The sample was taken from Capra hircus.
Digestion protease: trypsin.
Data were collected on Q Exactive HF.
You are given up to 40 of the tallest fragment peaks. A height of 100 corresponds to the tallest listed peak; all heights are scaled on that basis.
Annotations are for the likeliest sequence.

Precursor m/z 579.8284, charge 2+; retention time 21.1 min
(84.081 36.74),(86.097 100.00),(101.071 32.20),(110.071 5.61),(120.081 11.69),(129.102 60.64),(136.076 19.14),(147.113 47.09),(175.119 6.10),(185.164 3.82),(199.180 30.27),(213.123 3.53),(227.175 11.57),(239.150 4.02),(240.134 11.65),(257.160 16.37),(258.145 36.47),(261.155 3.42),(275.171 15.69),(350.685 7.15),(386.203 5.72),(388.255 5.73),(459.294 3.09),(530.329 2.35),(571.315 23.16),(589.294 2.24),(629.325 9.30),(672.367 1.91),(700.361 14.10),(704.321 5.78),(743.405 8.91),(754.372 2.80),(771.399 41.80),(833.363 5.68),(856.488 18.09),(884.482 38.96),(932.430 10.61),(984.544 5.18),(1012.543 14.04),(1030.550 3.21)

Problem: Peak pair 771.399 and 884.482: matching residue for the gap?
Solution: Gap of 113.083 observed, consistent with residue mass 113.084 for leucine or isoleucine (L/I).

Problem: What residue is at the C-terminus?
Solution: The residue is lysine (K).

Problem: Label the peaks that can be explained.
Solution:
147.113: y1 +K
275.171: y2 +Q
388.255: y3 +L
459.294: y4 +A
530.329: y5 +A
629.325: b5
700.361: b6 +A
350.685: b6^2+
771.399: b7 +A
386.203: b7^2+
884.482: b8 +L
1012.543: b9 +Q
129.102: y1-H2O
257.160: y2-H2O
258.145: y2-NH3
984.544: y9-H2O
754.372: b7-NH3
672.367: a6
743.405: a7
856.488: a8
571.315: parent-NH3^2+
84.081: immonium K-NH3
86.097: immonium L/I
101.071: immonium Q

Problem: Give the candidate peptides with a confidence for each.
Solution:
* RTELEAALQK	confident

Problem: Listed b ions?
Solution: b5, b6, b7, b8 and b9.

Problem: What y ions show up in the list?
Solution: y1, y2, y3, y4 and y5.

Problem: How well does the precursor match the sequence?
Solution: The calculated m/z comes out at 579.8275, for an error of +1.6 ppm.